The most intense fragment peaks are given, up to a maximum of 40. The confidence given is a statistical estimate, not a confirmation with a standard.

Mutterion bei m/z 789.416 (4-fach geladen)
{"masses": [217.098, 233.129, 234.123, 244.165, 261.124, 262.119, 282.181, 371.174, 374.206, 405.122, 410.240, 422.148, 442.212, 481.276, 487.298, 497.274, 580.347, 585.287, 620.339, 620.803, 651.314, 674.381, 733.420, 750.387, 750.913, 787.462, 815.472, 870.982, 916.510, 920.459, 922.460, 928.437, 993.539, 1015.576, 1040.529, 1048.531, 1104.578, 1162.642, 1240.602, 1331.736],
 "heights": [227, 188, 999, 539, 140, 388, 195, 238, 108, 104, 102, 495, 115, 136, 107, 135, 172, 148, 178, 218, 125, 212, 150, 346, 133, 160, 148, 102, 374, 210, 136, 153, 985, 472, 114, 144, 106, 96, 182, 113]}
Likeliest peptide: NFC[Carbamidomethyl]PLAQAVIKPTHDLDLQPYLYNVPK
Posterior probability: 0.90
Other contenders: -
Modifications: carbamidomethylation on C3
Calculated mass: 3153.6321 Da
Intensity explained: 61%
Protein: Sacsin (Sacs, Q9JLC8)
Residues: 1285-1311
Protein's organism: Mus musculus
Observed mass: 3153.635 Da
Residues the ladder does not order: N1-F2, P4-Q7, A8-Q19, P20-Y21, Y23-V25, P26-K27
Assigned peaks:
244.165	y_2
620.339	y_5
733.420	y_6
993.539	y_8
497.274	y_8^2
1162.642	y_20^2
262.119	b_2
422.148	b_3
1104.578	y_9-NH3
405.122	b_3-NH3
234.123	a_2
233.129	internal PY-CO
261.124	internal PY
282.181	internal PLA
371.174	internal C[Carbamidomethyl]PL
374.206	internal PYL
410.240	internal PLAQ
442.212	internal C[Carbamidomethyl]PLA
481.276	internal PLAQA
580.347	internal PLAQAV
651.314	internal PYLYN

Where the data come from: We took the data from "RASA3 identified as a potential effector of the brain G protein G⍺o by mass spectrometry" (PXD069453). Organism of origin: Mus musculus. Conditions of this sample: material: whole brain lysate immunoprecipitate; treatment: control IgG IP; extract: gel plug in-gel tryptic digest. The digesting enzyme was trypsin. Acquisition details: instrument Q Exactive Plus, fragmentation HCD.